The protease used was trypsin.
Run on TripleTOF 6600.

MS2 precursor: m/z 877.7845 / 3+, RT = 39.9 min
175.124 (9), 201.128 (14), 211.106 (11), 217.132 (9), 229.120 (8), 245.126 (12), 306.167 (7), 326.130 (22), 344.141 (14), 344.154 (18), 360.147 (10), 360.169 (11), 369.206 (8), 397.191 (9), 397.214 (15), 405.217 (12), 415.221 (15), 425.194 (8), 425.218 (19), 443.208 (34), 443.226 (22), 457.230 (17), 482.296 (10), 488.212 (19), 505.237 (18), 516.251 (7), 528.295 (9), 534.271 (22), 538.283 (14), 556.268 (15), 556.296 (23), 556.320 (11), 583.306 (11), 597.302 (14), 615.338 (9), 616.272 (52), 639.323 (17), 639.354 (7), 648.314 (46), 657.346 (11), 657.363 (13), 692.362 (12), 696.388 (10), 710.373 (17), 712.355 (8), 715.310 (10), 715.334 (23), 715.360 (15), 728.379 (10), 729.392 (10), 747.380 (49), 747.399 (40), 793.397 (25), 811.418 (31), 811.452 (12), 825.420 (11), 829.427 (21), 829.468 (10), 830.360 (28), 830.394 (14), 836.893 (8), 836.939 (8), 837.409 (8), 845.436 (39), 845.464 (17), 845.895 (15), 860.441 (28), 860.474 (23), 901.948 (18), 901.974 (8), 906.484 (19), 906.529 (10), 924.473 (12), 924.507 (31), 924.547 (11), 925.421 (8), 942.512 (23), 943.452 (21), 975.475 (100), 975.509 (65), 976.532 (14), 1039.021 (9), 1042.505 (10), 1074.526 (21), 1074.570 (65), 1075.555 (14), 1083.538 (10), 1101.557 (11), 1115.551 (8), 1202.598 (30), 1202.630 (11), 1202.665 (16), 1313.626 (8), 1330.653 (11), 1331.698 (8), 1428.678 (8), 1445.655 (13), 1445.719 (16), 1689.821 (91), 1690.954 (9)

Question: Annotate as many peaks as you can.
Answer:
  211.106 b2-H2O
  229.120 b2
  326.130 b3-H2O
  344.141 b3
  415.221 a4
  443.208 b4
  488.212 internal-PFDQ
  516.251 y4-H2O
  534.271 y4
  538.283 b5-H2O
  556.296 b5
  616.272 internal-PFDQQ
  639.323 b6-H2O
  648.314 y5
  657.346 b6
  710.373 b7-H2O
  715.334 internal-PFDQQV
  728.379 b7
  747.380 y6
  811.418 b8-H2O
  829.427 b8
  836.893 y14-NH3²⁺
  860.474 y7
  901.948 y15²⁺
  924.507 b9-H2O
  942.512 b9
  975.509 y8
  1074.570 y9
  1202.630 y10
  1313.626 y11-NH3
  1330.653 y11
  1428.678 y12-NH3
  1445.719 y12
  1689.821 y14

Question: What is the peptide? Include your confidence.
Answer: EVDVITATLPFDQQVDIVNEVMR
Probability: 0.99

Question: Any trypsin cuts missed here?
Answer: There are none.

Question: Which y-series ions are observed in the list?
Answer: y4, y5, y6, y7, y8, y9, y10, y11, y12, y14 and y15.

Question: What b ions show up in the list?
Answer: b2, b3, b4, b5, b6, b7, b8 and b9.